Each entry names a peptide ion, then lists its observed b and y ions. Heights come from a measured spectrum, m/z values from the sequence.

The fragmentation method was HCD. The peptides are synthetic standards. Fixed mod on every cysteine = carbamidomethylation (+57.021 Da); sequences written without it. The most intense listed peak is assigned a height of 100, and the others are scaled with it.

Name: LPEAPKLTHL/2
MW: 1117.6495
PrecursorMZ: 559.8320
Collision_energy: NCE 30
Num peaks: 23
132.102 1 y1
211.144 10 b2
269.161 9 y2
306.197 1 y5++
340.187 7 b3
354.724 3 y6++
370.208 5 y3
390.242 5 y7++
411.224 6 b4
454.764 3 y8++
483.293 3 y4
494.285 11 b9++
503.290 100 y9++
508.277 1 b5
611.388 2 y5
636.372 1 b6
708.440 25 y6
749.456 1 b7
779.477 14 y7
850.503 2 b8
908.520 12 y8
987.562 1 b9
1005.573 6 y9

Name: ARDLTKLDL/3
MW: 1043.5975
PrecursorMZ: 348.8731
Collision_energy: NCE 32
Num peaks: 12
132.102 25 y1
172.090 5 b3++
228.146 15 b2
247.129 7 y2
343.172 100 b3
399.745 15 b7++
456.257 21 b4
457.259 23 b8++
488.308 35 y4
557.304 26 b5
589.356 4 y5
685.399 24 b6

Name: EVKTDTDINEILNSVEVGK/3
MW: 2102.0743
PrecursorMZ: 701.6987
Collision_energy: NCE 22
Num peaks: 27
147.113 9 y1
204.134 29 y2
229.118 3 b2
303.203 14 y3
423.240 8 y8++
432.245 16 y4
451.727 4 b8++
479.782 9 y9++
508.748 10 b9++
531.314 13 y5
573.270 87 b10++
601.325 16 y11++
618.346 25 y6
629.812 41 b11++
674.336 16 b6
686.354 20 b12++
732.389 76 y7
743.375 8 b13++
789.362 20 b7
845.473 100 y8
902.447 16 b8
950.481 6 b17++
958.557 20 y9
1016.490 8 b9
1087.599 8 y10
1145.532 26 b10
1258.616 7 b11